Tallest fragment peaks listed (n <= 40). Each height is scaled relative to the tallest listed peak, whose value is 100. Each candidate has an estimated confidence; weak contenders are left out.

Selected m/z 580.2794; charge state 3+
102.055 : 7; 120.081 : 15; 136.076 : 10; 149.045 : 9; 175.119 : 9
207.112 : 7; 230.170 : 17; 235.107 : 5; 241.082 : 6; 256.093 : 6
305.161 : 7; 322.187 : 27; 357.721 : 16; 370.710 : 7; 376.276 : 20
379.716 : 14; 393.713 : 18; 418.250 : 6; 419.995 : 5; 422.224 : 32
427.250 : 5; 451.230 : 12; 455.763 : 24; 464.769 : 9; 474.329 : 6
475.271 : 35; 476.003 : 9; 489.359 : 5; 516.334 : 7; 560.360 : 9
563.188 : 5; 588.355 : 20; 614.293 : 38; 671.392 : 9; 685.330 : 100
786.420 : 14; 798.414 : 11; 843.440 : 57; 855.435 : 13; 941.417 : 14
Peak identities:
y1 +R: 175.119
y2 +F: 322.187
y3 +E: 451.230
y4 +Y: 614.293
y5 +A: 685.330
y6 +I: 798.414
y7 +G: 855.435
b2 +(tmt)-ST: 418.250
b3 +G: 475.271
b4 +L: 588.355
b7 +T(ph)DG: 941.417
y2-NH3: 305.161
b5-H3PO4: 671.392
b6-H3PO4: 786.420
b7-H3PO4: 843.440
a4: 560.360
int(AY-CO): 207.112
int(AY): 235.107
imm E: 102.055
imm F: 120.081
imm Y: 136.076
whole tag: 230.170
Proposed sequence: (tmt)-STGLT(ph)DGIAYEFR
Estimated confidence: 99%
Alternative assignments: n/a
Mods: a TMT 6/10/11-plex tag on the N-terminus and phosphorylation on T5
Elemental formula: C71[13C]4H117N17[15N]O27P
Calculated mass: 1737.8178 Da
Precursor mass error: -0.8 ppm
Intensity explained: 69%
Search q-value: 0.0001
Protein: Titin (Ttn, A2ASS6)
Position in protein: 23109-23121
Protein's organism: Mus musculus
Measured neutral mass: 1737.816 Da
Residues whose order the peaks leave open: S1-T2, T5-D6

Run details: In terms of species, the sample is from Mus musculus. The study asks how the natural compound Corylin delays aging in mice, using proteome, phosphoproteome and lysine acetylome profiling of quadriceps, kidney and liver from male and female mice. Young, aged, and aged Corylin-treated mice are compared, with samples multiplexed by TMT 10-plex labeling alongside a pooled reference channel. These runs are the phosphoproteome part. The sample: strain: C57BL/6J; material: quadriceps muscle; extract: TiO2 phosphopeptide enrichment (acetyl-lysine flow-through); sex: male; mixed groups: young, aged, aged + Corylin, pooled reference. Proteins were cut into peptides with trypsin. Instrument of acquisition: Orbitrap Fusion Lumos.